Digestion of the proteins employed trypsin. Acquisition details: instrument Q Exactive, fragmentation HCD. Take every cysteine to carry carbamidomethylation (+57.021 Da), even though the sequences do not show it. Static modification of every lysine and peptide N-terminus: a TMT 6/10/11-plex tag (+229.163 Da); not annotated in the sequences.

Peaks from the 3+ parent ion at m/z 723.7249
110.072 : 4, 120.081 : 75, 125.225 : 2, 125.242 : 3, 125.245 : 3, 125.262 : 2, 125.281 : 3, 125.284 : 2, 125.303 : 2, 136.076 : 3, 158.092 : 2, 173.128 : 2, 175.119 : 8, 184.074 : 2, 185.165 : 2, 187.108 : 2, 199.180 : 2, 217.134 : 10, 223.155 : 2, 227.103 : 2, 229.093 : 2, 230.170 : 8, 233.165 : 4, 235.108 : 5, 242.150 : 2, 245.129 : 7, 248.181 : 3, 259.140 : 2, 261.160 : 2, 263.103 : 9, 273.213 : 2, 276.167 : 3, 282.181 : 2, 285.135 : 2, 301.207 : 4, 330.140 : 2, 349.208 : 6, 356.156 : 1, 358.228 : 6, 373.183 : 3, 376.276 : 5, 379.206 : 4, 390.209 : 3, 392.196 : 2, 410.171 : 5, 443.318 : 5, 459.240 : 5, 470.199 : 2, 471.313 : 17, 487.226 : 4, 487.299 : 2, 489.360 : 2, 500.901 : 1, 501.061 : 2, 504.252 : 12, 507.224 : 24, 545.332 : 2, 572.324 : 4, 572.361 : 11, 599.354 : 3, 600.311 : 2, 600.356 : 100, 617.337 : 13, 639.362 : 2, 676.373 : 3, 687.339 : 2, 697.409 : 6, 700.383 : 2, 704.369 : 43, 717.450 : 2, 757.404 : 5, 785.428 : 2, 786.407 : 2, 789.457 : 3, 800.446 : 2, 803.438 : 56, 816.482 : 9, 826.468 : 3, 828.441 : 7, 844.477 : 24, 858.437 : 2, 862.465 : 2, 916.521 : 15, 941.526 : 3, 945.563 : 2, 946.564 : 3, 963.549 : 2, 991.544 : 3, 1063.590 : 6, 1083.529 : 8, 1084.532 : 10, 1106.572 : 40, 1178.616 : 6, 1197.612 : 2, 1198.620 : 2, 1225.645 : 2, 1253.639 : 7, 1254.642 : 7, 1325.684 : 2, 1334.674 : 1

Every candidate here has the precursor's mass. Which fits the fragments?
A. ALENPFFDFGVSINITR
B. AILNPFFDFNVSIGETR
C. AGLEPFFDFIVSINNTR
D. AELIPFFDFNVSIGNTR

C, peptide AGLEPFFDFIVSINNTR. The number of matched b and y ions is 3 for A, 3 for B, 20 for C and 4 for D.

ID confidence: 99%
Peak identities: [(120.081, "immonium F"), (158.092, "y1-NH3+"), (175.119, "y1+"), (187.108, "internal VS"), (217.134, "internal PF-CO"), (227.103, "internal EP"), (229.093, "internal NN"), (230.170, "cleaved tag"), (233.165, "internal FI-CO"), (235.108, "internal FD-CO"), (245.129, "internal PF"), (259.140, "y2-NH3+"), (261.160, "internal FI"), (263.103, "internal FD"), (273.213, "a1+"), (276.167, "y2+"), (301.207, "b1+"), (330.140, "internal NNT"), (358.228, "b2+"), (373.183, "y3-NH3+"), (390.209, "y3+"), (392.196, "internal PFF"), (410.171, "internal FFD"), (443.318, "a3+"), (471.313, "b3+"), (487.226, "y4-NH3+"), (504.252, "y4+"), (507.224, "internal PFFD"), (572.361, "a4+"), (600.311, "y5-NH3+"), (600.356, "b4+"), (617.337, "y5+"), (687.339, "y6-NH3+"), (697.409, "b5+"), (704.369, "y6+"), (785.428, "y7-H2O+"), (786.407, "y7-NH3+"), (803.438, "y7+"), (816.482, "a6+"), (826.468, "b6-H2O+"), (844.477, "b6+"), (916.521, "y8+"), (963.549, "a7+"), (991.544, "b7+"), (1063.590, "y9+"), (1106.572, "b8+"), (1178.616, "y10+"), (1225.645, "a9+"), (1253.639, "b9+"), (1254.642, "b9+ isotope"), (1325.684, "y11+")]